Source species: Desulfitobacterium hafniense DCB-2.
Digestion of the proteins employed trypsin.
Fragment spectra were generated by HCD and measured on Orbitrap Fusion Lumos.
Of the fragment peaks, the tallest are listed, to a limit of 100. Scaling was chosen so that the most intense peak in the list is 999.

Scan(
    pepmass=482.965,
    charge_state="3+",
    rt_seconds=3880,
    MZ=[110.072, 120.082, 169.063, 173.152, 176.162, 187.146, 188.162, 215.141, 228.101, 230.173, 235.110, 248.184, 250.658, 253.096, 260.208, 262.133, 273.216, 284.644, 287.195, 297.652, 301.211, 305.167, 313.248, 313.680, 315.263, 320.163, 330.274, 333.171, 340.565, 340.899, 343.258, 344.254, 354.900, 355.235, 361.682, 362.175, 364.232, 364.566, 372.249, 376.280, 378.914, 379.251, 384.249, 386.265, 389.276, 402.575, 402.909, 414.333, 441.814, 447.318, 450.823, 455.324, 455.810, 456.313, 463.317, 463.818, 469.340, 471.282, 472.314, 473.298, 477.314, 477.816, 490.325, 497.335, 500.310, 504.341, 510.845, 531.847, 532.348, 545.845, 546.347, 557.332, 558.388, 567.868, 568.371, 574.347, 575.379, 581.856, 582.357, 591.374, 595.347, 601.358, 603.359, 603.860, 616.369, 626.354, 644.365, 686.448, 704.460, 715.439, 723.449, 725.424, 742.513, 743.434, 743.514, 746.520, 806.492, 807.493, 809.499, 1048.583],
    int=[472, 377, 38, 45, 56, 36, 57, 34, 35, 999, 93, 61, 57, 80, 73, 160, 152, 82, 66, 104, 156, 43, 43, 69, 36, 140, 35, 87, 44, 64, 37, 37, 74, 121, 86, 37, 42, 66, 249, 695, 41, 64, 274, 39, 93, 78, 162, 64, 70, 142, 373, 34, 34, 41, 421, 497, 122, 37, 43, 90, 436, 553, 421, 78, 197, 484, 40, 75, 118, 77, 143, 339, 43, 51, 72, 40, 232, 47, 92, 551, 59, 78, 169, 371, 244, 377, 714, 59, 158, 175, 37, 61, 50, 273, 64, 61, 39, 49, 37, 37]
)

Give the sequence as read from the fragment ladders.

The uncharged mass of the precursor at m/z 482.965 (3+) is 1445.873 Da.

y fragments, read from the C-terminus, starting with one water and one proton (19.018):
y1 376.280: +357.262 = K(+229.16)
y2 490.325: +114.045 = N
y3 591.374: +101.049 = T
y4 704.460: +113.086 = L/I
Mass difference, last y ion to MH+: 742.42 = residues not identified by this step

Stepping through the b ions from the N-terminus, beginning from a proton (1.007):
b1 301.211: +300.204 = A with the terminal +229.16
b2 372.249: +71.038 = A
b3 500.310: +128.061 = Q
b4 557.332: +57.022 = G
b5 644.365: +87.033 = S
b6 743.434: +99.069 = V

Matched to (tmt)-AAQGSVLTNK(tmt), 1445.861 Da calc. The ladders do not distinguish L from I.

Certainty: 0.99
Fragment assignments: 230.173 -> tag ion; 273.216 -> a1; 301.211 -> b1; 344.254 -> a2; 372.249 -> b2; 376.280 -> y1; 472.314 -> a3; 473.298 -> y2-NH3; 490.325 -> y2; 500.310 -> b3; 557.332 -> b4; 574.347 -> y3-NH3; 591.374 -> y3; 616.369 -> a5; 626.354 -> b5-H2O; 644.365 -> b5; 686.448 -> y4-H2O; 704.460 -> y4; 715.439 -> a6; 725.424 -> b6-H2O; 743.434 -> b6